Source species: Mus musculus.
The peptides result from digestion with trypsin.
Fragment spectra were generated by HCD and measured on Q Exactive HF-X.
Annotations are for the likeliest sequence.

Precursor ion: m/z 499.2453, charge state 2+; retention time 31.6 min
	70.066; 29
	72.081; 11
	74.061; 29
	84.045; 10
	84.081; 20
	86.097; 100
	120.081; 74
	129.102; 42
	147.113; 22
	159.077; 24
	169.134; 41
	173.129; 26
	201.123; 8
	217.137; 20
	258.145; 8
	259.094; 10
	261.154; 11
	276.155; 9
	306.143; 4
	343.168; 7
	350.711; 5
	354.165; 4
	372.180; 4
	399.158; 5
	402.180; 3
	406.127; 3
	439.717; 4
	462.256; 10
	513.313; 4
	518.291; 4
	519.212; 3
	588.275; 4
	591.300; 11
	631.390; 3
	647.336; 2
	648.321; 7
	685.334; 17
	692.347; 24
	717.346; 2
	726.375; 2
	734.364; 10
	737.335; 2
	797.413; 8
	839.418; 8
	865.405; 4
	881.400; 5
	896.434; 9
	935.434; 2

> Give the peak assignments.
| m/z | ion |
|---|---|
| 120.081 | Imm-F |
| 129.102 | y1-H2O |
| 74.061 | a1 |
| 692.347 | y6 |
| 159.077 | b2 |
| 147.113 | y1 |
| 84.081 | Imm-K-NH3 |
| 72.081 | Imm-V |
| 591.300 | y5 |
| 84.045 | Imm-E-H2O |
| 462.256 | y4 |
| 276.155 | y2 |
| 896.434 | y8 |
| 839.418 | y7 |
| 258.145 | y2-H2O |
| 439.717 | y8-H2O^2 |
| 306.143 | b3 |

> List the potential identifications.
{"TGFTESVEK": 0.99}
Probable co-eluting peptide: LMEEIM(ox)SEKENK/3 at m/z 499.57, with y2 261.154, y4 518.291, y5 647.336, y6 734.364, y7 881.400